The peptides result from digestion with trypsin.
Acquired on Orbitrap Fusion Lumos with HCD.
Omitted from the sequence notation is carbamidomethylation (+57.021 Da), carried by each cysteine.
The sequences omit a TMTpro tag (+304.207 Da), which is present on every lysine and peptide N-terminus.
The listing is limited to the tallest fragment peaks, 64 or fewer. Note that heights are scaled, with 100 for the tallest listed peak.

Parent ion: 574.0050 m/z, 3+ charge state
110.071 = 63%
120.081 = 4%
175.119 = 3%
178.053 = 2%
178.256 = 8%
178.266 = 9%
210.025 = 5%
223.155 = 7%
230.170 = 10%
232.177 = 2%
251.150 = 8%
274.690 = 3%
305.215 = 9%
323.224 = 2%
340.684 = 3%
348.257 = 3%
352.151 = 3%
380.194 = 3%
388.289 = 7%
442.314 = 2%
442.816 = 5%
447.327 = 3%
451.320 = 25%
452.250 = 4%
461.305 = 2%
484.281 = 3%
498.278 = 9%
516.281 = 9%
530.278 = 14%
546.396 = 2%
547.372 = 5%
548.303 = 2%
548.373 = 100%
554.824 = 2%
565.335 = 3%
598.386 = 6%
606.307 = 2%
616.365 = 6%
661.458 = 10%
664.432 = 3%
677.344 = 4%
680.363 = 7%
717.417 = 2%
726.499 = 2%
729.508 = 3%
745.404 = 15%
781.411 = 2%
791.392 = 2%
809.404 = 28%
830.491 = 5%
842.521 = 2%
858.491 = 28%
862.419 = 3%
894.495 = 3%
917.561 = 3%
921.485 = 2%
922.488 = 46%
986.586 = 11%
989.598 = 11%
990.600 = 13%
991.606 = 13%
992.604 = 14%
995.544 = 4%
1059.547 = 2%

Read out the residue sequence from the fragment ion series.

The precursor has m/z 574.0050 and charge 3+, which gives a neutral mass of 1718.993 Da.

Take water plus a proton (19.018) as the start and read the y series from the C-terminus:
y1 451.320: +432.302 = K(+304.21)
y2 548.373: +97.053 = P
y3 661.458: +113.085 = L/I
End of the y ladder to MH+: 1058.54 = an open gap

Stepping through the b ions from the N-terminus, beginning from a proton (1.007):
b1 452.250: +451.243 = M(+15.99) with the terminal +304.21
b2 565.335: +113.085 = L/I
b3 680.363: +115.028 = D
b4 809.404: +129.041 = E
b5 922.488: +113.084 = L/I
b6 1059.547: +137.059 = H
The gap from the last b ion to the whole peptide (MH+, less water) is 642.44, which corresponds to an open gap

With a calculated mass of 1718.989 Da, M[Oxidation]IDELHLPK is the matched peptide. These steps cannot tell L from I.

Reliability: 99%
Ion assignments: 548.373 y2, 110.071 immonium H, 922.488 b5, 858.491 b5-CH4SO, 809.404 b4, 451.320 y1, 745.404 b4-CH4SO, 530.278 b6^2, 661.458 y3, 305.215 intact tag, 251.150 int LH, 223.155 int LH-CO, 680.363 b3, 616.365 b3-CH4SO, 452.250 b1, 995.544 b6-CH4SO, 565.335 b2, 894.495 a5, 380.194 int ELH, 274.690 y2^2, 781.411 a4, 1059.547 b6, 791.392 b4-H2O